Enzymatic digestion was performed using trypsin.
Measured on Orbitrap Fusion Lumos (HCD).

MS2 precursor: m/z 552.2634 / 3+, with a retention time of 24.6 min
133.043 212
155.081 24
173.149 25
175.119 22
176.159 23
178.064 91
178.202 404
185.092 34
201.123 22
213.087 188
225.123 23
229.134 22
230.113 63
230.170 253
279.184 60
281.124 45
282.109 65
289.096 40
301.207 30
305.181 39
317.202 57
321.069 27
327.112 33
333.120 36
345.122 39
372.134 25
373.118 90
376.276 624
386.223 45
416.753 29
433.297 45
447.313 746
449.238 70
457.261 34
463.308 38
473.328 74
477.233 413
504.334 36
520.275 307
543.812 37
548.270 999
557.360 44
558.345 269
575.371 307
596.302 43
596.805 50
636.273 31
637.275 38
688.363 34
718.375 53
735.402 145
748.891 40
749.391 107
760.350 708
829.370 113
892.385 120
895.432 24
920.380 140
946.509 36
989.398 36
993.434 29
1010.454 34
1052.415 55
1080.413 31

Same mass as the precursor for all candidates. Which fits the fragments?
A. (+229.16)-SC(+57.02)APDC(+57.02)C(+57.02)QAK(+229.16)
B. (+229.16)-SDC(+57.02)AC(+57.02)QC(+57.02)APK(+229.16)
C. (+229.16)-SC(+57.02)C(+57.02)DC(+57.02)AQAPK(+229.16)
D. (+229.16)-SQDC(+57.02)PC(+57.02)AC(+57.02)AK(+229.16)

Option A: (+229.16)-SC(+57.02)APDC(+57.02)C(+57.02)QAK(+229.16). Matched b and y ions: 12 for A, 3 for B, 5 for C and 3 for D.

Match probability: 99%
Peak identities: 133.043 (Imm-C(cam)), 185.092 (PD-CO internal), 213.087 (PD internal), 230.170 (cleaved tag), 289.096 (C(+57.02)Q internal), 317.202 (b1), 321.069 (C(+57.02)C(+57.02) internal), 373.118 (PDC(+57.02) internal), 376.276 (y1), 447.313 (y2), 449.238 (a2), 477.233 (b2), 520.275 (a3), 548.270 (b3), 557.360 (y3-H2O), 558.345 (y3-NH3), 575.371 (y3), 718.375 (y4-NH3), 735.402 (y4), 760.350 (b5), 892.385 (a6), 895.432 (y5), 920.380 (b6), 993.434 (y6-NH3), 1010.454 (y6), 1052.415 (a7), 1080.413 (b7)